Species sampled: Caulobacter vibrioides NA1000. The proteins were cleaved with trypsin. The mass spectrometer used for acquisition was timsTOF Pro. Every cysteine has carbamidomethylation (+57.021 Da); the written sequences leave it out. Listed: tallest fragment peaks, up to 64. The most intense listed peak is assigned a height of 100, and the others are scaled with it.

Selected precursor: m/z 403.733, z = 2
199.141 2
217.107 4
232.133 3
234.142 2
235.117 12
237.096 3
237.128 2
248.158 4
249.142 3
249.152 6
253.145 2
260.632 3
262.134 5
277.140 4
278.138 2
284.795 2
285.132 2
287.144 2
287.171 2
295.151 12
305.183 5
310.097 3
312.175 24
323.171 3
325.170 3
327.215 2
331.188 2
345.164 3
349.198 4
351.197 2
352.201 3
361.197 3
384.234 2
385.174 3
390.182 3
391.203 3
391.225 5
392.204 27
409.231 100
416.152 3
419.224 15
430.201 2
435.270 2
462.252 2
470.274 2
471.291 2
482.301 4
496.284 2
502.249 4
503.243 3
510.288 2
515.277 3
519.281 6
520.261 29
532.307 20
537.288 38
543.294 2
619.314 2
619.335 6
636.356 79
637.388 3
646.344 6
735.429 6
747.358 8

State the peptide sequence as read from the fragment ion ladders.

The precursor m/z of 403.733 at charge 2+ translates to a neutral mass of 805.451 Da.

y series, read from the C-terminus, starting from water plus a proton (19.018):
y2 312.175: +293.157 = a gap that could be H + R
y3 409.231: +97.056 = P
y4 537.288: +128.057 = Q
y5 636.356: +99.068 = V
y6 735.429: +99.073 = V
Gap from the last y ion to MH+: 71.03 = A

Putting the steps together: AVVQP<293.157>. This is not a full sequence.

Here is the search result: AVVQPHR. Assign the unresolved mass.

293.157 Da is HR, whose residues add up to 293.160.
Whole peptide: calculated 805.456 Da, measured 805.451.

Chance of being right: 0.99
Peak labels: y2 +HR 312.18 | y3 +P 409.23 | y4 +Q 537.29 | y5 +V 636.36 | y6 +V 735.43 | y2-17 295.15 | y3-17 392.20 | y4-18 519.28 | y4-17 520.26 | y4-17(2+) 260.63 | y5-17 619.34 | int. PH 235.12